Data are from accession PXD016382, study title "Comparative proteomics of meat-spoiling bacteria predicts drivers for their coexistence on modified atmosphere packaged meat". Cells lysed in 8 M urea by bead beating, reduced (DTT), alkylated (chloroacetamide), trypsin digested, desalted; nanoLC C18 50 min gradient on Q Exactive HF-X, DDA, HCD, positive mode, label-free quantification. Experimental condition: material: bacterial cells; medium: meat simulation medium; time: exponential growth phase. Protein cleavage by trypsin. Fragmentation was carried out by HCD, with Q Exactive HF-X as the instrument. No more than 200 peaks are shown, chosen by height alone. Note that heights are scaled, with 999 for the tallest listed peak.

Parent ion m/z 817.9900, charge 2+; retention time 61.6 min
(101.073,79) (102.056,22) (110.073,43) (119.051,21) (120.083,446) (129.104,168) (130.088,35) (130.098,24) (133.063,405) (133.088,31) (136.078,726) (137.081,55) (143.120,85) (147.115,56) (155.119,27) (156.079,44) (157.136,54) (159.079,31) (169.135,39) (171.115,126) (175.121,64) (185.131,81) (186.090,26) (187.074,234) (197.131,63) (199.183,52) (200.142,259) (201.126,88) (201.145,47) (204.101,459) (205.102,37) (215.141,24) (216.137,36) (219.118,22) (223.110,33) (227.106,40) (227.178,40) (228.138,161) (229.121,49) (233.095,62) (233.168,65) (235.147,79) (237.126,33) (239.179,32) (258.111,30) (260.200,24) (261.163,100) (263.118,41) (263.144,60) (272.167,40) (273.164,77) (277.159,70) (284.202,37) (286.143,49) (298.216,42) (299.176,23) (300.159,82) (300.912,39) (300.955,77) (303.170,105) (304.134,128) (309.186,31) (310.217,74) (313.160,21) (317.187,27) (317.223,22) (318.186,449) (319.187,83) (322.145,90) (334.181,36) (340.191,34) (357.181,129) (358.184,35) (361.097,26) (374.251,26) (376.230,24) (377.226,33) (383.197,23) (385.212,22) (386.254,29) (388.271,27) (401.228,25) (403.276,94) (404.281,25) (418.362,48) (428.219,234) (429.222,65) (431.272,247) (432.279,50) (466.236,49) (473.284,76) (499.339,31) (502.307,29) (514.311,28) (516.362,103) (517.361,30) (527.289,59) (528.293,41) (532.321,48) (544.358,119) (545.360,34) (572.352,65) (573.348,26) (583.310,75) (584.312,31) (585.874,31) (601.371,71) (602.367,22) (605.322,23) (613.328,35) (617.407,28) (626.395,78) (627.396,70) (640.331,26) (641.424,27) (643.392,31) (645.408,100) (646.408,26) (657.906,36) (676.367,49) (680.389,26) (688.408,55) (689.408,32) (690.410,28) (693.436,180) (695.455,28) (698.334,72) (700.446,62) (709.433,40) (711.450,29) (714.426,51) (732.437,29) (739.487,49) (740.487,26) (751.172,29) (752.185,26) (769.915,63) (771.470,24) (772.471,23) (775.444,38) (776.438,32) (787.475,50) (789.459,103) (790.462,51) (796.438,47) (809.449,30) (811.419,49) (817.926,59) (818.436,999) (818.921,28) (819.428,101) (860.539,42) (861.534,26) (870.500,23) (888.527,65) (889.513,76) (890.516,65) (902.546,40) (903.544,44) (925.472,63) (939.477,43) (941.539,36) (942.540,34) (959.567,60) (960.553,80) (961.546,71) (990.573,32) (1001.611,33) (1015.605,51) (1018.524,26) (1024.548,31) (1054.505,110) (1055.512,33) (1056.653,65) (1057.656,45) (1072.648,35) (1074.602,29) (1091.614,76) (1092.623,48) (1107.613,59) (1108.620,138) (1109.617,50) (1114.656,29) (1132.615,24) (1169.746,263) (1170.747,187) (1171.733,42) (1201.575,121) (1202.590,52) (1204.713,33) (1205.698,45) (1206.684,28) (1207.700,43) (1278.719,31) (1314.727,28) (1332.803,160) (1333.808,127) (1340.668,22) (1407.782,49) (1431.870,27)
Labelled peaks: 133.063 -> y1 +N; 204.101 -> y2 +A; 303.170 -> y3 +V; 466.236 -> y4 +Y; 775.444 -> y7 +PVL; 903.544 -> y8 +K; 990.573 -> y9 +S; 1204.713 -> y11 +LT; 171.115 -> b2 +GL; 318.186 -> b3 +F; 431.272 -> b4 +L; 544.358 -> b5 +L; 645.408 -> b6 +T; 732.437 -> b7 +S; 860.539 -> b8 +K; 1056.653 -> b10 +PV; 1169.746 -> b11 +L; 1332.803 -> b12 +Y; 1431.870 -> b13 +V; 186.090 -> y2-H2O; 187.074 -> y2-NH3; 286.143 -> y3-NH3; 1074.602 -> y10-NH3; 714.426 -> b7-H2O; 657.906 -> b12-H2O²⁺; 143.120 -> a2; 403.276 -> a4; 516.362 -> a5; 617.407 -> a6; 169.135 -> internal PV-CO; 197.131 -> internal PV; 199.183 -> internal LL-CO; 215.141 -> internal LT; 216.137 -> internal SK; 227.178 -> internal LL; 233.168 -> internal LF-CO; 235.147 -> internal YV-CO; 261.163 -> internal LF; 263.144 -> internal YV; 277.159 -> internal LY; 299.176 -> internal TSK-H2O; 310.217 -> internal PVL; 317.187 -> internal TSK; 334.181 -> internal YVA; 374.251 -> internal LFL; 376.230 -> internal VLY; 473.284 -> internal PVLY; 572.352 -> internal PVLYV; 643.392 -> internal PVLYVA; 120.083 -> imm. F; 136.078 -> imm. Y; 137.081 -> imm. Y iso1; 205.102 -> y2 iso1; 319.187 -> b3 iso1; 404.281 -> a4 iso1; 432.279 -> b4 iso1; 517.361 -> a5 iso1; 545.360 -> b5 iso1; 646.408 -> b6 iso1; 861.534 -> b8 iso1; 1057.656 -> b10 iso1; 1170.747 -> b11 iso1; 1333.808 -> b12 iso1
Putative IDs:
- GLFLLTSKPVLYVAN (confident, 99%)
Modifications: none; Chemical formula: C79H127N17O20; Theoretical neutral mass: 1633.9443 Da; Error: +12.9 ppm; Matched intensity: 44%; Measured neutral mass: 1633.965 Da; Cleavage: one end was not made by the enzyme; Residues the ladder does not order: G1-L2, P9-V10